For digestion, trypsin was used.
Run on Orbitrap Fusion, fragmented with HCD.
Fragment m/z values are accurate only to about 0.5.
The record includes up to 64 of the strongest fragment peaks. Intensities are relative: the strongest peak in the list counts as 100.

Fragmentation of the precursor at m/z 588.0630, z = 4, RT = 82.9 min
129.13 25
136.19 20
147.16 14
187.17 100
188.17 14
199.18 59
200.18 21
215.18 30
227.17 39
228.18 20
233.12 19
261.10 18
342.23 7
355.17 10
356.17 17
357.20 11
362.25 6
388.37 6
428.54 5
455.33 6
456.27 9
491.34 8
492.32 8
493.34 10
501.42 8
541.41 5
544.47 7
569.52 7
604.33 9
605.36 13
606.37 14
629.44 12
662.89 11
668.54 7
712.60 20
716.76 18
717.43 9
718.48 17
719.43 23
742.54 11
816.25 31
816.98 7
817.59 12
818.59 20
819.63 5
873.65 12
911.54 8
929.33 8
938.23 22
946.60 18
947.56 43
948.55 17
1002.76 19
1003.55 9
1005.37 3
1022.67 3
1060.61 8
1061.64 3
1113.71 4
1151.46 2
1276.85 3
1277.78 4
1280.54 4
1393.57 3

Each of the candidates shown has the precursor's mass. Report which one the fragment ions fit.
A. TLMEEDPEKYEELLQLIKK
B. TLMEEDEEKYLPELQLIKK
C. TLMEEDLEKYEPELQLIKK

A, peptide TLMEEDPEKYEELLQLIKK. Series b and y, matched ions: 18 for A, 16 for B and 15 for C.

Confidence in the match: 99%
Peak labels: y1-H2O = 129.13 | imm. Y = 136.19 | y1 = 147.16 | a2 = 187.17 | b2 = 215.18 | y3 = 388.37 | y7++ = 428.54 | y4 = 501.42 | y13+++ = 544.47 | b5 = 604.33 | y5 = 629.44 | y17+++ = 712.60 | b6 = 719.43 | y6 = 742.54 | y13++ or b7 = 816.25 | y14++ = 873.65 | y15++ = 938.23 | y16++ = 1002.76 | y9 = 1113.71 | y10 = 1276.85